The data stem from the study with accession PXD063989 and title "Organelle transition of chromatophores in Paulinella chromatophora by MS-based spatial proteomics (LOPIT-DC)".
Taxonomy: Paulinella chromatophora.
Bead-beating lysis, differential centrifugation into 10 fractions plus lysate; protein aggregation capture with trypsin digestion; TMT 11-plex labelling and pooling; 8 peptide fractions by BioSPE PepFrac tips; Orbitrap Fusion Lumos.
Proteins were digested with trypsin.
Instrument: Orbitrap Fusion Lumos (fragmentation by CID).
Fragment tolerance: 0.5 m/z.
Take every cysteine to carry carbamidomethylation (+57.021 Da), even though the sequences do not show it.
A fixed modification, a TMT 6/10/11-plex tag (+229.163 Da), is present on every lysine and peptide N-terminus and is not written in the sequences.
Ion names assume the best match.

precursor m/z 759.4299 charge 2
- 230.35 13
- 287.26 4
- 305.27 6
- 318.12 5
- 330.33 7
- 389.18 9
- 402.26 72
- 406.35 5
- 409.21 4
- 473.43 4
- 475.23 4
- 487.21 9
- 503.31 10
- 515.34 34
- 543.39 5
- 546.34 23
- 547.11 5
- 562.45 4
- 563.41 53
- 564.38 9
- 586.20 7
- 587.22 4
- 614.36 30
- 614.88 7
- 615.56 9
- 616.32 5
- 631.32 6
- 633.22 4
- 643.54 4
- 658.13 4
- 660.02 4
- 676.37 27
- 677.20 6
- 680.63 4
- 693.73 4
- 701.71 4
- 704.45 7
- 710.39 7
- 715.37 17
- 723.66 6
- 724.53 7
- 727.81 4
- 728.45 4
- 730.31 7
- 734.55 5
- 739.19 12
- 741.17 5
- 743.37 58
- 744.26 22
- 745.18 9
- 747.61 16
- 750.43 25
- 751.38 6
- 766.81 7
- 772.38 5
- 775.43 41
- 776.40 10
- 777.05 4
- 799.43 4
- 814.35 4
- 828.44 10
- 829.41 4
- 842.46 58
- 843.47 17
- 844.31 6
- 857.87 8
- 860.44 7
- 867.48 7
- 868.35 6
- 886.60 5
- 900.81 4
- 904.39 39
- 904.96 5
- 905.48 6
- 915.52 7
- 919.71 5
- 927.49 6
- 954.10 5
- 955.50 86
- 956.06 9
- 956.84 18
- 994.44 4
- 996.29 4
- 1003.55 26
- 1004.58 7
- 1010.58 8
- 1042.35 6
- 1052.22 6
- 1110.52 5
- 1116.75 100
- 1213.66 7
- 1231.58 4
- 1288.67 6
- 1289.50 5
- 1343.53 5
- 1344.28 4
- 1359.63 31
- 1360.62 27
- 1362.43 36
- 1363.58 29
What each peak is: 287.26 b1, 402.26 b2, 409.21 y3, 487.21 a3, 515.34 b3, 546.34 y5-NH3, 563.41 y5, 564.38 y5 13C, 614.36 b4, 676.37 y6, 677.20 y6 13C, 715.37 a5, 743.37 b5, 744.26 b5 13C, 750.43 prec-H2O++, 775.43 y7, 776.40 y7 13C, 842.46 b6, 843.47 b6 13C, 904.39 y8, 955.50 b7, 1003.55 y9, 1004.58 y9 13C, 1116.75 y10, 1213.66 y11-H2O, 1231.58 y11
Assignment: GDLVEVLPGYAR
Reliability: near certain, 99%
Molecular formula: C66[13C]4H113N16[15N]O20; Mass error: +0.0 ppm; Cleavages seen: 8 of 11; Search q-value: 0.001; From protein: 50S ribosomal protein L9, chloroplastic (rpl9, B1X4E4); Measured neutral mass: 1516.845 Da